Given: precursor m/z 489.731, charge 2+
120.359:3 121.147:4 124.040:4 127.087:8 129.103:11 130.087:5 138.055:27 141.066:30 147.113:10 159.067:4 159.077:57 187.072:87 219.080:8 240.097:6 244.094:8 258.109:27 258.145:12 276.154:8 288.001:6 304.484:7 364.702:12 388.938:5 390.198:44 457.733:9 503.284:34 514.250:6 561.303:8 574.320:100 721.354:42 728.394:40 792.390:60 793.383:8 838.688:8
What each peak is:
  147.113 y1
  276.154 y2
  390.198 y3
  503.284 y4
  574.320 y5
  721.354 y6
  792.390 y7
  187.072 b2
  258.109 b3
  129.103 y1-H2O
  130.087 y1-NH3
  258.145 y2-H2O
  728.394 y7-CH4SO
  240.097 b3-H2O
  159.077 a2
  457.733 prec-CH4SO^2
  219.080 internal AM(ox)
  244.094 internal NE
Peptide call: GEAM(ox)ALNEK [very strong]
Modified residues: oxidation on M4; Matched intensity: 80%; Observed mass: 977.447 Da; Stretches of unproven order: G1-E2

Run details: Sample from Homo sapiens. Digestion protease: trypsin. The fragments were produced by HCD.